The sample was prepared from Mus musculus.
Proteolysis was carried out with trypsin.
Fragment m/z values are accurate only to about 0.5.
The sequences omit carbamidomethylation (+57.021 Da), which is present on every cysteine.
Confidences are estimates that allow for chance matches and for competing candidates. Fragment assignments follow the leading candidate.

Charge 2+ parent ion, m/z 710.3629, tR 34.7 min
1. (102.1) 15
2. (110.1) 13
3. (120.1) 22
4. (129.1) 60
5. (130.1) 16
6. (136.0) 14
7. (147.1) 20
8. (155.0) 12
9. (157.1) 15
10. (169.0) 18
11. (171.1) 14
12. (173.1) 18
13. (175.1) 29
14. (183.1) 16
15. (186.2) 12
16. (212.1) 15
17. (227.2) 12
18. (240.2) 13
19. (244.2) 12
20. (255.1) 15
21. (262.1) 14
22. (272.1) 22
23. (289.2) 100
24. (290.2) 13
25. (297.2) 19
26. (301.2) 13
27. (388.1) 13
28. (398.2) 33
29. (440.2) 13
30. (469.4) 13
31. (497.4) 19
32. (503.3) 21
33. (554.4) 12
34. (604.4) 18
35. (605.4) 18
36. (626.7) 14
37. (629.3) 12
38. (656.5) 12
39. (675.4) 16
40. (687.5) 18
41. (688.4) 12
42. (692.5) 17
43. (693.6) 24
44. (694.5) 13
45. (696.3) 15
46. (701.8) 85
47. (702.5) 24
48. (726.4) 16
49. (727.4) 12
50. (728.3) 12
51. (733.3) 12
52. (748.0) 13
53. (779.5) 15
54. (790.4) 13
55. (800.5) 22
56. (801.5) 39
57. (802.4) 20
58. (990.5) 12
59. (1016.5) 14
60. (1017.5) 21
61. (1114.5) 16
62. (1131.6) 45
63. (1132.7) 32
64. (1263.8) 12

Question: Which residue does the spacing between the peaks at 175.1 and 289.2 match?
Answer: The step is 114.1; asparagine (N) has residue mass 114.0 and matches it.

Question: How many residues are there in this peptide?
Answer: Residue count: 13.

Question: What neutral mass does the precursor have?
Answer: 1418.711 Da. Working: subtract the proton mass 1.00728 from the m/z, then multiply by 2.

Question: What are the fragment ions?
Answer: y1 at 175.1, y2 at 289.2, y6 at 733.3, y9 at 990.5, y12 at 1263.8, b2 at 244.2, b7 at 687.5, b10 at 1016.5, b11 at 1131.6, y1-H2O at 157.1, y2-NH3 at 272.1, y5-NH3 at 629.3, b2-NH3 at 227.2, b11-NH3 at 1114.5, a1 at 129.1, precursor-H2O(2+) at 701.8, b11+i at 1132.7

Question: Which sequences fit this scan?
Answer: RSSVSGISLEDNR
Confidence: very high
Alternative assignments: none found

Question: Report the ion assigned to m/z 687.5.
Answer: Peak m/z 687.5 -> b7: the first 7 residues (RSSVSGI), charge 1+.